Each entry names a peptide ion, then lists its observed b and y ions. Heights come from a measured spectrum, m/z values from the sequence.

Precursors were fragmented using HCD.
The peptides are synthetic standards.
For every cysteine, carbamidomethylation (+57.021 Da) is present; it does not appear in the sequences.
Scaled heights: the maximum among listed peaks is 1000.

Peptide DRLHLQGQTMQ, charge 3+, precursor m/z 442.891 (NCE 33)
147.076=1000 <y1>;
261.643=60 <b4^2>;
272.135=50 <b2>;
278.117=50 <y2>;
318.185=60 <b5^2>;
379.165=20 <y3>;
382.214=440 <b6^2>;
385.219=40 <b3>;
410.725=350 <b7^2>;
474.754=640 <b8^2>;
522.278=300 <b4>;
525.278=180 <b9^2>;
635.362=200 <b5>;
763.421=120 <b6>;
820.442=70 <b7>;
948.501=40 <b8>;
1049.549=20 <b9>

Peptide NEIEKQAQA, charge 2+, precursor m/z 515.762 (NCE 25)
218.114=140 <y2>;
244.093=1000 <b2>;
289.151=40 <y3>;
357.177=350 <b3>;
371.690=30 <b6^2>;
394.219=50 <y7^2>;
407.209=100 <b7^2>;
417.209=40 <y4>;
458.740=10 <y8^2>;
471.238=220 <b8^2>;
486.219=100 <b4>;
545.304=190 <y5>;
614.314=20 <b5>;
674.347=670 <y6>;
742.373=80 <b6>;
787.431=1000 <y7>;
813.410=300 <b7>;
916.473=30 <y8>;
941.469=30 <b8>

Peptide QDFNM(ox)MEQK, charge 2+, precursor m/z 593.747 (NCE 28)
147.113=1000 <y1>;
244.093=567 <b2>;
275.171=865 <y2>;
391.161=230 <b3>;
398.670=257 <y6^2>;
404.214=459 <y3>;
472.204=324 <y7^2>;
529.718=68 <y8^2>;
535.254=973 <y4>;
682.290=703 <y5>;
783.280=54 <b6>;
796.333=933 <y6>;
943.401=959 <y7>;
1040.381=135 <b8>;
1058.428=419 <y8>